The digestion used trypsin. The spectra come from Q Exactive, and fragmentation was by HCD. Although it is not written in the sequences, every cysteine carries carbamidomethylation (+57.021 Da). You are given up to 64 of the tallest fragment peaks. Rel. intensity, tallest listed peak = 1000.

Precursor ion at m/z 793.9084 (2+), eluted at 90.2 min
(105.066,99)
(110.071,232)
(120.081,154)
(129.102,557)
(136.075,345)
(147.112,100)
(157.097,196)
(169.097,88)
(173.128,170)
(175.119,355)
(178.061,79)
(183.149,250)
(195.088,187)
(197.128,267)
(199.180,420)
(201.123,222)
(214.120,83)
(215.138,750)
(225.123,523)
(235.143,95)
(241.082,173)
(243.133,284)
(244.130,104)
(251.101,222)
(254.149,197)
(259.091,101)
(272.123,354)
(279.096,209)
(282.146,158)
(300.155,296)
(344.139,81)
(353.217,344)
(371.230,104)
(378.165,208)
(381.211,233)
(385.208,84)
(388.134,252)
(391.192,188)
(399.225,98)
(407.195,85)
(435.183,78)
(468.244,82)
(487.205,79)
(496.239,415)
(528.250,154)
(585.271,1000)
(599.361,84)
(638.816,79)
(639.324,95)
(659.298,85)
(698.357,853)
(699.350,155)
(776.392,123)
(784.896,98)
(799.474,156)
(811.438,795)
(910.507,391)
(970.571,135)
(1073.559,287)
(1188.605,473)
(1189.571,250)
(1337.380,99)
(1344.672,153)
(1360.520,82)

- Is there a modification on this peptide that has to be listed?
  Negative.

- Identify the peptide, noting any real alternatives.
  ELGVDYVIIGHSER (prob. 99%)

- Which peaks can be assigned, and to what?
  175.12	y1
391.19	y3
528.25	y4
585.27	y5
698.36	y6
811.44	y7
910.51	y8
1073.56	y9
1188.61	y10
1344.67	y12
243.13	b2
300.16	b3
399.23	b4
225.12	b2-H2O
282.15	b3-H2O
381.21	b4-H2O
496.24	b5-H2O
659.30	b6-H2O
215.14	a2
371.23	a4
784.90	precursor-H2O++
129.10	internal-GV-CO
157.10	internal-GV
195.09	internal-GH
251.10	internal-DY-CO
272.12	internal-GVD
279.10	internal-DY
378.17	internal-VDY
385.21	internal-LGVD
435.18	internal-GVDY
110.07	imm(H)
136.08	imm(Y)

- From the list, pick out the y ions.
  y1, y3, y4, y5, y6, y7, y8, y9, y10 and y12.

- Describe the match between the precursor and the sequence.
  Expected m/z 793.9123; deviation -4.9 ppm.

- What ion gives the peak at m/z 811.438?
  Assignment for m/z 811.438: y7, i.e. the last 7 residues (IIGHSER), charge 1+.